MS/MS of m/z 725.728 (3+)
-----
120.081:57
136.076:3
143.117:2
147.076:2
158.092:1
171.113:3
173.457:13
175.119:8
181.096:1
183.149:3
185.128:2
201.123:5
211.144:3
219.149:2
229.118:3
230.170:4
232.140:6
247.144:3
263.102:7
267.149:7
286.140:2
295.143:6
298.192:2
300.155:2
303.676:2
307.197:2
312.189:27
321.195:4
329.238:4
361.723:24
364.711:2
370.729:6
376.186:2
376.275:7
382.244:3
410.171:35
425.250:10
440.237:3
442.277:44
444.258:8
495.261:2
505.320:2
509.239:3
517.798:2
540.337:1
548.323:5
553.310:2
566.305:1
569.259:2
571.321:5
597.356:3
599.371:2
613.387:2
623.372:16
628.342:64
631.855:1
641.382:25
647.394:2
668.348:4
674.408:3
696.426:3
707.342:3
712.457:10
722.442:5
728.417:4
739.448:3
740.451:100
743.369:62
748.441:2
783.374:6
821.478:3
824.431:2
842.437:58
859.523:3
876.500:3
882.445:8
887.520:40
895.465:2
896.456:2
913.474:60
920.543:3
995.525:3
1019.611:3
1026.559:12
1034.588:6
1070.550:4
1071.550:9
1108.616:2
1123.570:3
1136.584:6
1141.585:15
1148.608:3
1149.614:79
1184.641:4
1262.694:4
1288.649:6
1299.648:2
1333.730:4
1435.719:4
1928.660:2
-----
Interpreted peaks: 120.081 [immonium F] | 143.117 [internal-AV-CO] | 158.092 [y1-NH3] | 171.113 [internal-AV] | 175.119 [y1] | 183.149 [internal-PL-CO] | 185.128 [internal-IA] | 201.123 [internal-TV] | 211.144 [internal-PL] | 219.149 [internal-VF-CO] | 229.118 [internal-DI] | 230.170 [intact tag] | 232.140 [y2] | 247.144 [internal-VF] | 263.102 [internal-FD] | 267.149 [internal-FF-CO] | 286.140 [internal-AVD] | 295.143 [internal-FF] | 300.155 [internal-DIA] | 329.238 [b1] | 376.186 [internal-FDI] | 410.171 [internal-FFD] | 425.250 [y4-NH3] | 442.277 [y4] | 495.261 [internal-TVFF] | 509.239 [internal-VFFD] | 540.337 [b3] | 553.310 [y5-H2O] | 571.321 [y5] | 613.387 [a4] | 623.372 [b4-H2O] | 628.342 [y6] | 641.382 [b4] | 707.342 [internal-PTVFFD] | 712.457 [a5] | 722.442 [b5-H2O] | 740.451 [b5] | 743.369 [y7] | 824.431 [y8-H2O] | 842.437 [y8] | 859.523 [a6] | 887.520 [b6] | 895.465 [y9-H2O] | 896.456 [y9-NH3] | 913.474 [y9] | 1026.559 [y10] | 1034.588 [b7] | 1123.570 [y11-H2O] | 1141.585 [y11] | 1149.614 [b8] | 1262.694 [b9] | 1288.649 [y12] | 1333.730 [b10] | 1435.719 [y13]
Interpretation: (tmt)-VNPTVFFDIAVDGEPLGR
Estimated confidence: almost certain
PTMs: a TMT 6/10/11-plex tag on the N-terminus; Calculated mass: 2174.1575 Da; Share of listed intensity explained: 80%; Bonds covered: 15 of 17; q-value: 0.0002; From protein: Peptidyl-prolyl cis-trans isomerase A (PPIA, P62937); Position in protein: 2-19; Protein's organism: Homo sapiens

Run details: The material is from Homo sapiens. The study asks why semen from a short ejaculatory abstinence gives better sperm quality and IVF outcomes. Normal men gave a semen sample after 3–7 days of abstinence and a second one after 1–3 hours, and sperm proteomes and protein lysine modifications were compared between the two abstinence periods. Sample conditions: material: sperm from semen; clinical group: normal. Protease for the digest: trypsin. Mass spectrometer: Orbitrap Fusion. Fragmentation method: HCD.